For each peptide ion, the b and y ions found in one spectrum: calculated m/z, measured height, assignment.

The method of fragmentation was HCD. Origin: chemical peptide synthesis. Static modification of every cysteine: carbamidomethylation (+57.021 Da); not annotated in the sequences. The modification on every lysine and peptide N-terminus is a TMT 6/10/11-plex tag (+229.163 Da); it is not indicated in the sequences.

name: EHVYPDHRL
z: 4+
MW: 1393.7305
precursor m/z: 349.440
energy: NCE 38
M/Z	RA	assignment
132.10	1	y1
213.13	13	y3²⁺
248.64	22	b2²⁺
270.65	1	y4²⁺
288.20	28	y2
298.17	7	b3²⁺
319.17	17	y5²⁺
359.21	98	b1
379.71	1	b4²⁺
400.71	1	y6²⁺
425.26	89	y3
496.27	100	b2
540.29	17	y4
595.34	16	b3
637.34	14	y5
800.40	1	y6

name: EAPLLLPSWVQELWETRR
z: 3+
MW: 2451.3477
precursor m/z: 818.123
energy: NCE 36
M/Z	RA	assignment
175.12	37	y1
216.64	11	y3²⁺
331.22	11	y2
359.21	37	b1
430.25	37	b2
430.74	16	y6²⁺
432.27	11	y3
559.29	5	y8²⁺
608.83	11	y9²⁺
640.39	53	b4
701.86	5	y10²⁺
747.39	5	y5
753.47	100	b5
793.91	32	y12²⁺
850.45	16	y13²⁺
860.47	5	y6
866.55	84	b6
906.99	5	y14²⁺
1012.06	47	y16²⁺
1047.58	32	y17²⁺
1050.64	11	b8
1117.57	11	y8
1139.63	16	b17²⁺
1216.64	5	y9
1236.72	5	b9
1586.81	16	y12

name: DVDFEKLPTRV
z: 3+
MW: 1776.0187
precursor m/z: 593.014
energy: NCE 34
M/Z	RA	assignment
345.20	45	b1
444.27	9	b2
471.82	27	y6²⁺
472.29	18	y4
559.29	100	b3
596.83	82	b6²⁺
609.87	100	y8²⁺
653.38	55	b7²⁺
667.39	9	y9²⁺
716.92	18	y10²⁺
752.43	9	b9²⁺

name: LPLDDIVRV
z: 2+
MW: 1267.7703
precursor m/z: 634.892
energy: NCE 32
M/Z	RA	assignment
274.19	4	y2
343.25	100	b1
373.26	2	y3
463.77	3	y8²⁺
486.34	44	y4
553.39	4	b3
576.35	20	b8²⁺
601.37	36	y5
668.42	28	b4
716.39	4	y6
783.45	46	b5
896.53	12	b6
926.53	75	y8
995.60	6	b7

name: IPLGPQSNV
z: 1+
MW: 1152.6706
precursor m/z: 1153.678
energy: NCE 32
M/Z	RA	assignment
343.25	75	b1
440.31	10	b2
447.22	2	y4
544.27	24	y5
553.39	31	b3
601.29	23	y6
610.41	25	b4
714.38	4	y7
811.43	100	y8
835.52	7	b6
922.56	5	b7
1036.60	5	b8

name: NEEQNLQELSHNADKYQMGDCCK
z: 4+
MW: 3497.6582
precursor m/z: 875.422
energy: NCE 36
M/Z	RA	assignment
344.21	6	b1
376.28	57	y1
473.26	15	b2
536.31	9	y2
602.30	27	b3
695.66	9	y13³⁺
696.34	38	y3
724.67	6	y14³⁺
730.36	42	b4
791.40	5	b16³⁺
811.36	11	y4
824.41	44	y9²⁺
833.41	7	b12²⁺
834.09	6	b17³⁺
844.40	100	b5
868.39	35	y5
868.92	5	b13²⁺
881.92	15	y10²⁺
917.44	34	y11²⁺
926.44	10	b14²⁺
957.48	54	b6
966.46	8	y20³⁺
974.46	53	y12²⁺
999.43	28	y6
1042.99	33	y13²⁺
1085.54	21	b7
1086.51	57	y14²⁺
1127.48	10	y7
1143.05	21	y15²⁺
1186.60	6	b16²⁺
1207.57	20	y16²⁺
1214.59	35	b8
1271.60	7	y17²⁺
1290.55	12	y8
1327.67	10	b9
1414.70	15	b10

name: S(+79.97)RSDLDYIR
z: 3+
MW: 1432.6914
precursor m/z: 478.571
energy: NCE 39
M/Z	RA	assignment
175.12	100	y1
288.20	17	y2
378.17	5	b4²⁺
451.27	89	y3
492.22	9	b6²⁺
566.29	47	y4
679.38	31	y5
794.40	6	y6
881.44	6	y7